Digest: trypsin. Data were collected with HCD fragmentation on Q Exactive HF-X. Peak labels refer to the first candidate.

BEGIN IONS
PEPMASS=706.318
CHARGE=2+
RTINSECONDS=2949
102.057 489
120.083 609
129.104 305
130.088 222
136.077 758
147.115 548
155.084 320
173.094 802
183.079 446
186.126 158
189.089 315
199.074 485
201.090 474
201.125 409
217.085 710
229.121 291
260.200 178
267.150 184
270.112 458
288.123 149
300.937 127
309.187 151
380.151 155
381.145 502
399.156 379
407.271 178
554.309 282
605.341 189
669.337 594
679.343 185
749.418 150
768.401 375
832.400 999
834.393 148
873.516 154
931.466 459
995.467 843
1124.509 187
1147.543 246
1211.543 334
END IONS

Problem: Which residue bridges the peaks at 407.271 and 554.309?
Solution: With a residue mass of 147.035, methionine (M) with oxidation matches the gap of 147.038.

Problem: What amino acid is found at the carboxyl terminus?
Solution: Lysine, symbol K.

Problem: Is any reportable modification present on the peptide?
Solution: Yes, report oxidation on M8.

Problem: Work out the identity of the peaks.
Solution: a1+ = 102.057, imm. F = 120.083, y1-H2O+ = 129.104, y1-NH3+ = 130.088, imm. Y = 136.077, y1+ = 147.115, a2+ = 173.094, b2-H2O+ = 183.079, SE-CO internal = 189.089, SE-H2O internal = 199.074, b2+ = 201.090, SE internal = 217.085, y2+ = 260.200, b3-H2O+ = 270.112, b3+ = 288.123, SEY internal = 380.151, b4-H2O+ = 399.156, y3+ = 407.271, y4+ = 554.309, y5-CH4SO+ = 605.341, y5+ = 669.337, y6-CH4SO+ = 768.401, y6+ = 832.400, y7-CH4SO+ = 931.466, y7+ = 995.467, y8+ = 1124.509, y9-CH4SO+ = 1147.543, y9+ = 1211.543

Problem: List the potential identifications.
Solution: EASEYYDM(ox)FLK
Confidence in the match: 99%

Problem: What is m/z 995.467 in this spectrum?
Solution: Assignment for m/z 995.467: y7+, i.e. the last 7 residues (YYDMFLK), charge 1+.

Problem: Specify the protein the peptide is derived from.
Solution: Sucrose phosphorylase (gtfA, A0AB35FY39, Leuconostoc gelidum), residues 104 to 114 (shared; other genes: 2).

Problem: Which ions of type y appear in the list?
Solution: y1, y2, y3, y4, y5, y6, y7, y8 and y9.